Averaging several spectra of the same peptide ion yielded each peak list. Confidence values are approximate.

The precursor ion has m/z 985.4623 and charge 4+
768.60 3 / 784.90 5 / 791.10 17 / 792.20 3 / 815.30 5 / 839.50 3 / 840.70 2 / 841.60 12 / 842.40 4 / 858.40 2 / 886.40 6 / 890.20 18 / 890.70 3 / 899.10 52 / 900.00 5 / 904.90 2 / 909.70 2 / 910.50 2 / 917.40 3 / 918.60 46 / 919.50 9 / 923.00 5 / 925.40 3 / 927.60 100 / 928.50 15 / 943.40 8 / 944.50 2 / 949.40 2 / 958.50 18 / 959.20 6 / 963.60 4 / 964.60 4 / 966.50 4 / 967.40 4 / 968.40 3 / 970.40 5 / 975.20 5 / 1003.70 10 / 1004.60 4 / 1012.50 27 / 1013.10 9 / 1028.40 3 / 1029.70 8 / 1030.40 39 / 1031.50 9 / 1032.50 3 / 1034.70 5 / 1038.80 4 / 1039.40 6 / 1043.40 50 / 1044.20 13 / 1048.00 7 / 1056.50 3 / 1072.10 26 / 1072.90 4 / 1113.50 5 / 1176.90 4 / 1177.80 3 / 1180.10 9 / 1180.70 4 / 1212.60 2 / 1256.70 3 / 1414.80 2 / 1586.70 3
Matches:
- Q(pyro)AAAQPHTEIPEGTTAEEAGIGDTPSLEDEAAGHVTQAR: fairly high
Mods: cyclisation to pyroglutamate on Q1
Theoretical neutral mass: 3937.8202 Da
Intensity explained: 60%
Bond coverage: 13 of 38
Order not fixed by the main ion series: Q1-E9, P11-E12, G13-T14, G20-I21, P25-A31, A32-R39
Assignments: 927.60 y18^2, 899.10 y17^2, 1043.40 b21^2, 1030.40 b10, 1012.50 y20^2 or b10-H2O, 1072.10 b22^2, 958.50 b19^2, 791.10 y15^2, 841.60 y16^2, 1003.70 y20-H2O^2, 1031.50 b10 M+1, 1180.10 b24^2, 1048.00 y21^2, 917.40 b9, 1256.70 b12, 1586.70 b16, 839.50 y8, 1212.60 y24^2, 1414.80 b14

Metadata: The sample was taken from Homo sapiens. These are CID spectra. Expect fragment mass errors of up to 0.5 m/z.